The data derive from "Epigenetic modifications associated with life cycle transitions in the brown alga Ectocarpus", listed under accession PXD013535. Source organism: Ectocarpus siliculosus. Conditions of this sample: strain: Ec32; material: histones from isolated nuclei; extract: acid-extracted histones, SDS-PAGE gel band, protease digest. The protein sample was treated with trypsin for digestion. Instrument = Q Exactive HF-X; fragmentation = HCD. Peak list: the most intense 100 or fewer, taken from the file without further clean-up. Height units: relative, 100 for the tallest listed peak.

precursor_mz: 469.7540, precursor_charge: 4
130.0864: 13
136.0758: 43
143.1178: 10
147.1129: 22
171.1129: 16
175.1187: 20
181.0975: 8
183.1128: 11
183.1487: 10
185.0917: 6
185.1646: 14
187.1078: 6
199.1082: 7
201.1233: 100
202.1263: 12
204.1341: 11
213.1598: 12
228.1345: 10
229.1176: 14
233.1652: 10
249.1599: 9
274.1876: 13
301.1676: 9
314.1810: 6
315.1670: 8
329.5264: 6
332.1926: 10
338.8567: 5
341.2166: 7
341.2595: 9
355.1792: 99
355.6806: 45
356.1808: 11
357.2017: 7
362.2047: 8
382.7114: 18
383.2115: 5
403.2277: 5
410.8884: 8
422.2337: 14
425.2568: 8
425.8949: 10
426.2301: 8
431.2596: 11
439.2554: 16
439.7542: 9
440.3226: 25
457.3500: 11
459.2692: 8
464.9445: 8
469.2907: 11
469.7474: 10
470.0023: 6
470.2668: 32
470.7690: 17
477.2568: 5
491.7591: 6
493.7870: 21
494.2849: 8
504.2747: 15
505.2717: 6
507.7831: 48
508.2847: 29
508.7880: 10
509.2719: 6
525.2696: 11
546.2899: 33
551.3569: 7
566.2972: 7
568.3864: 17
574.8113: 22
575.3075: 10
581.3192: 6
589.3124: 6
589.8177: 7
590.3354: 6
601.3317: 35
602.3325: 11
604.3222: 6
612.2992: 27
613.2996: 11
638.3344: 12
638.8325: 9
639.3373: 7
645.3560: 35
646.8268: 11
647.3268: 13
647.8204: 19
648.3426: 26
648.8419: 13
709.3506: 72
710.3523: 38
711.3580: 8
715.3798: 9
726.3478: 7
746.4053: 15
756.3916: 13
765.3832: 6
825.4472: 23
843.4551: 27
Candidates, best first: {"RAGPRPELHFNPTEVR": 0.99}
Monoisotopic mass: 1874.9864 Da
Precursor mass error: +0.3 ppm
Intensity explained: 21%
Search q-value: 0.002
Taxon: Ectocarpus siliculosus
Neutral mass: 1874.987 Da
Residues whose order the peaks leave open: R1-E7
Peak identities: 175.1187: y1 +R | 274.1876: y2 +V | 403.2277: y3 +E | 504.2747: y4 +T | 601.3317: y5 +P | 301.1676: y5²⁺ | 715.3798: y6 +N | 382.7114: b7²⁺ | 439.2554: b8²⁺ +L | 507.7831: b9²⁺ +H | 338.8567: b9³⁺ | 581.3192: b10²⁺ +F | 638.3344: b11²⁺ +N | 425.8949: b11³⁺ | 746.4053: b7-H2O | 383.2115: b7²⁺ iso1 | 426.2301: b11³⁺ iso1 | 439.7542: b8²⁺ iso1 | 508.2847: b9²⁺ iso1 | 508.7880: b9²⁺ iso2 | 602.3325: y5 iso1 | 638.8325: b11²⁺ iso1 | 639.3373: b11²⁺ iso2